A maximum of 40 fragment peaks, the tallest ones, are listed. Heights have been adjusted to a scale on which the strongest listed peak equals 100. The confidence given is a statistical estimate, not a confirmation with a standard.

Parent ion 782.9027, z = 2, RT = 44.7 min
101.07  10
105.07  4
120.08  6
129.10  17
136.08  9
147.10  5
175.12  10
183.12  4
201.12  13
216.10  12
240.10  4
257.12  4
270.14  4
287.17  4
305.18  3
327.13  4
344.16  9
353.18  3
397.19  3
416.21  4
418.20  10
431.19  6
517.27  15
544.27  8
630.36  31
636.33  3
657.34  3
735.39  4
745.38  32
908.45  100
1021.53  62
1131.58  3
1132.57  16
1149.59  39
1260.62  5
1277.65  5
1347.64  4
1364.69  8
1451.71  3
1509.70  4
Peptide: LSSQQIYDIVNER, 0.99
Modified residues: none
Elemental formula: C67H109N19O24
Precursor mass error: +1.0 ppm
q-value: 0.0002
Precursor neutral mass: 1563.791 Da
Peptide ends: one end was not made by the enzyme
Fragment assignments: immonium Y 136.08, b2 201.12, internal SQ 216.10, internal QQ 257.12, b3-H2O 270.14, internal SQQ 344.16, b4 416.21, y3 418.20, internal SSQQ 431.19, y4 517.27, b5 544.27, y5 630.36, y6 745.38, y7 908.45, y8 1021.53, y9-H2O 1131.58, y9-NH3 1132.57, y9 1149.59, y10-NH3 1260.62, y10 1277.65, y11-NH3 1347.64, y11 1364.69, y12 1451.71

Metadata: Digestion enzyme: trypsin.